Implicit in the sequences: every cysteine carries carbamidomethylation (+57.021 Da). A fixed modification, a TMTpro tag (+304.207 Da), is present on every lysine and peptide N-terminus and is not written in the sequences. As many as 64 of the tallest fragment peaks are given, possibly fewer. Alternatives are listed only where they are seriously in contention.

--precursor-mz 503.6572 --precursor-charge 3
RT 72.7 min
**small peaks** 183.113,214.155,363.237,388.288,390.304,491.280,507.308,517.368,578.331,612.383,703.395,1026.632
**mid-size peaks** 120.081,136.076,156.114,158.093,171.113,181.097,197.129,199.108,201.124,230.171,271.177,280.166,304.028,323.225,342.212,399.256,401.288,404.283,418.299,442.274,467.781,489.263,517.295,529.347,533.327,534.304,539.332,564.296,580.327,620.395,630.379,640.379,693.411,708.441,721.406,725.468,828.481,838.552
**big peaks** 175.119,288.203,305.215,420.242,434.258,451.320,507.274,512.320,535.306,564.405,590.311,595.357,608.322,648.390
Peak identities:
- tag ion, 305.215
- b(1), 434.258
- y(1), 451.320
- a(2), 507.308
- b(2)-H2O, 517.295
- y(7)-H2O²⁺, 529.347
- b(2), 535.306
- y(2), 564.405
- a(3), 620.395
- b(3)-H2O, 630.379
- b(3), 648.390
- b(5)-H2O, 828.481
Best hit: ETLPTVLK, confident
Intensity explained: 28%
Cleavages seen: 5 of 7
Observed mass: 1507.950 Da

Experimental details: Sample species: Rattus norvegicus. Sample conditions: strain: Wistar (RjHan:WI), male; material: liver; fraction: 1. The digestion used trypsin. MS/MS on Q Exactive HF, fragmentation by HCD.